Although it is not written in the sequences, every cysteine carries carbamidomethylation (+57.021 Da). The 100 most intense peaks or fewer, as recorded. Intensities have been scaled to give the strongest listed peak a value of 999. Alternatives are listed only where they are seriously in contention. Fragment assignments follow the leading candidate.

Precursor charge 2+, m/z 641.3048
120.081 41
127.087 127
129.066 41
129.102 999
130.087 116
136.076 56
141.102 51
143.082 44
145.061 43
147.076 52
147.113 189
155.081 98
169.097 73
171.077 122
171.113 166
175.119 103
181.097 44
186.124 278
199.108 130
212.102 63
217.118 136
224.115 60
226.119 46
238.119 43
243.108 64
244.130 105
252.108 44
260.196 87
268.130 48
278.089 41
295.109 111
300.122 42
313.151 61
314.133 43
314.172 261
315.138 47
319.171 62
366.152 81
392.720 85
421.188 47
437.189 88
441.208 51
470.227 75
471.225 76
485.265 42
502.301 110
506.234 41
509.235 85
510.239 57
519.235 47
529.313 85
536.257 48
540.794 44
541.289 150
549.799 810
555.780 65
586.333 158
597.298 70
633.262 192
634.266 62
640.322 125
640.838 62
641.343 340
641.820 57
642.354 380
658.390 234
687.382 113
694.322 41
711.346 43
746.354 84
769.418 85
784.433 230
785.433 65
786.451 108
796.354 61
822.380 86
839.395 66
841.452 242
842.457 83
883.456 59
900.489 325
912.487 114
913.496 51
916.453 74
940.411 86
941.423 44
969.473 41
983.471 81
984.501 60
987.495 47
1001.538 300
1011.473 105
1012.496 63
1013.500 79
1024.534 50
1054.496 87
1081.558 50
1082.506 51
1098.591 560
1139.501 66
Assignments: 147.11 is y(1) +K | 421.19 is y(3) +CN | 633.26 is y(5) +PD | 746.35 is y(6) +L | 916.45 is y(8) +AV | 987.50 is y(9) +A | 366.15 is b(3) +[Carbamyl]-NHA | 437.19 is b(4) +A | 536.26 is b(5) +V | 129.10 is y(1)-H2O | 130.09 is y(1)-NH3 | 244.13 is y(2)-NH3 | 969.47 is y(9)-H2O | 278.09 is b(2)-NH3 | 519.24 is b(5)-NH3 | 634.27 is y(5) iso1
Candidate: [Carbamyl]-NHAAVLPDCNK
Estimated confidence: low, 40%
Next best: another sequence or form, low, 60%

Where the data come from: organism=Sporothrix sp. Digestion enzyme: trypsin. Measured on Orbitrap Exploris 480 (HCD).